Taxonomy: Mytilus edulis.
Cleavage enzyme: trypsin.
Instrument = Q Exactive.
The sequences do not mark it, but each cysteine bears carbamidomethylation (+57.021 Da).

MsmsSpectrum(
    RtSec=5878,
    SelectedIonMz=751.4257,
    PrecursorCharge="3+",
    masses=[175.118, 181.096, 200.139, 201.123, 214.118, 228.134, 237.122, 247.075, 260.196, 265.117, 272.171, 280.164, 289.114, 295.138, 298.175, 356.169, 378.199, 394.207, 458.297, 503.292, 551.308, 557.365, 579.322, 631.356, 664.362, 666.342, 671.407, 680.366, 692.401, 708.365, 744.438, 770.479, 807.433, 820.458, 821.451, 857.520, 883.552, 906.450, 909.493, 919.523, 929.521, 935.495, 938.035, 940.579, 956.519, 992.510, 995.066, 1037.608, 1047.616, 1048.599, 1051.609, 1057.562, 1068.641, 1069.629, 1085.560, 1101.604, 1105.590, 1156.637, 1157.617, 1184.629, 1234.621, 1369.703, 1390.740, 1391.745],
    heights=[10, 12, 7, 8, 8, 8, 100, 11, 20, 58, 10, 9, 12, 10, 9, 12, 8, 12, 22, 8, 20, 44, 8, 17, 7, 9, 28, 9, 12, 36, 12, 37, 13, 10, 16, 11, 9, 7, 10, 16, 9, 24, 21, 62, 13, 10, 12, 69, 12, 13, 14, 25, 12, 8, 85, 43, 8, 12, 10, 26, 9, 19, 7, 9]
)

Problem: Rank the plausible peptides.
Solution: TYIPRPEVEVQGIVNPTVLK 99%

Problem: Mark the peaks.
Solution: a2 (237.122), b9 (1085.560), y9 (940.579), b2 (265.117), y5 (557.365), y7 (770.479), int PRPEVE (708.365), y6 (671.407), b10 (1184.629), a9 (1057.562), y17(2+) (938.035), y2 (260.196), b12 (1369.703), b5 (631.356), y10-NH3 (1051.609), b8 (956.519), y10 (1068.641), a10 (1156.637), y8 (883.552), y17-NH3(2+) (929.521), int PTV (298.175), int PTV-H2O (280.164), b3 (378.199), int PRPEV (579.322), int VN (214.118), int VQ (228.134), int TV (201.123), int VQ-CO (200.139)

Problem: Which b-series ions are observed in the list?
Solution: b2, b3, b5, b8, b9, b10 and b12.

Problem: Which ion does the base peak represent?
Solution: m/z 237.122 corresponds to a2, i.e. the first 2 residues (TY), charge 1+, minus CO.